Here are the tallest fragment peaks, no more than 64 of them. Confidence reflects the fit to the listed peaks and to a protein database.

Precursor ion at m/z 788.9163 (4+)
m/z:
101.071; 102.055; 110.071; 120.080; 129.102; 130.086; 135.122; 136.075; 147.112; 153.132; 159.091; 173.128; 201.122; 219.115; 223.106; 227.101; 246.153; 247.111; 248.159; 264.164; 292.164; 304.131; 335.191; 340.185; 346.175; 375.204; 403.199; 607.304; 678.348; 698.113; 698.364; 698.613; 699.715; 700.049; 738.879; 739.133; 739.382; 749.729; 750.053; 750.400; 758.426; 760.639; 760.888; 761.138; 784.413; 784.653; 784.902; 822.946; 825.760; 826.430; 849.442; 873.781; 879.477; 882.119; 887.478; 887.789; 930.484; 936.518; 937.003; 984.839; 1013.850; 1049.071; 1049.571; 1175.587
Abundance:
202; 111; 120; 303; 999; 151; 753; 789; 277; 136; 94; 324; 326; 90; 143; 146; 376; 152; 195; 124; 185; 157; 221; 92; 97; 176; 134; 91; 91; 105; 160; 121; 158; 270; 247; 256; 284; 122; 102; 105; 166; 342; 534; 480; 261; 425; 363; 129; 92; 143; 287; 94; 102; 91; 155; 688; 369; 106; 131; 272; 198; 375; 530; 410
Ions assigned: y1-H2O at 129.102 | Y immonium at 136.075 | y25^3 at 887.789 | y28^4+i at 760.888 | y28^4+2i at 761.138 | precursor-NH3^4 at 784.653 | y26^3 at 930.484 | precursor-NH3^4+i at 784.902 | y28^4 at 760.639 | b2 at 201.122 | a2 at 173.128 | y24^3 at 849.442 | y27^4+2i at 739.382 | y1 at 147.112 | y27^3 at 984.839 | precursor-H2O^4 at 784.413 | y27^4+i at 739.133 | y27^4 at 738.879 | y3 at 335.191 | Q immonium at 101.071 | y28^3 at 1013.850 | y2 at 248.159 | internal YK at 292.164 | y15^2 at 758.426 | y26^4+i at 698.364 | y17^2 at 887.478 | y1-NH3 at 130.086 | b22^3 at 826.430 | y8^2 at 403.199 | y18^2 at 937.003 | y16^2 at 822.946 | y21^3 at 749.729 | y26^4+2i at 698.613 | E immonium at 102.055 | y26^4 at 698.113 | b3-H2O at 346.175 | b24^3 at 873.781 | y3-H2O^2 at 159.091 | y23^3 at 825.760 | b5 at 607.304 | b6 at 678.348
Peptide call: ISYKDALDRSMVEEGTGLRLLEAAAQSTK (90%)
Modified residues: none
Formula: C134H226N38O47S
Matched intensity: 68%
Bond coverage: 17 of 28
Precursor neutral mass: 3151.636 Da
Stretches of unproven order: L7-D8, R9-M11, G15-L21, A25-Q26

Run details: Species: Homo sapiens. Peptides were generated by digestion with trypsin. The fragments were produced by HCD.